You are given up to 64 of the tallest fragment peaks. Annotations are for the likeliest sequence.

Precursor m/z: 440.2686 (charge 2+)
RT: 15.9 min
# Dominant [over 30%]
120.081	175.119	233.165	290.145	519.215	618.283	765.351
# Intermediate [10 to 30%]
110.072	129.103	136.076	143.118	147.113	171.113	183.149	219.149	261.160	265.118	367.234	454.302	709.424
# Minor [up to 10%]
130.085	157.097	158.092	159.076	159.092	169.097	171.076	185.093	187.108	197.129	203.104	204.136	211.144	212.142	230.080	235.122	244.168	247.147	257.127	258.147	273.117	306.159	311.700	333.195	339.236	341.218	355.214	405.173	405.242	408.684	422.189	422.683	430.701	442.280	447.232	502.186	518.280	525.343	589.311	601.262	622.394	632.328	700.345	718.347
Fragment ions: y1 +K = 147.11; y4 +PPI = 454.30; y5 +A = 525.34; y6 +P = 622.39; y6 2+ = 311.70; y7 +S = 709.42; y7 2+ = 355.21; b2 +AV = 171.11; b3 +S = 258.15; y1-H2O = 129.10; y1-NH3 = 130.09; a2 = 143.12
Ranked matches:
1) AVSPAPPIK (90%)
PTMs: none
Elemental formula: C41H70N10O11
Monoisotopic mass: 878.5226 Da
Precursor mass error: +0.1 ppm
Share of listed intensity explained: 14%
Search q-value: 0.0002
Protein: NADH dehydrogenase [ubiquinone] 1 alpha subcomplex subunit 7 (NDUFA7, Q05752)
Protein positions: 94-102
Species: Bos taurus
Probable second peptide in the scan: IFVNDDR/2 at m/z 439.72, with y1 = 175.12; b2 = 261.16; y2 = 290.15; y3 = 405.17; y4 = 519.22; y5 = 618.28; y6 = 765.35

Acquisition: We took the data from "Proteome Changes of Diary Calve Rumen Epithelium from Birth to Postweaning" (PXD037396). The specimen is from Bos taurus. Enzyme used for proteolysis: trypsin. Which instrument and fragmentation? Q Exactive HF and HCD.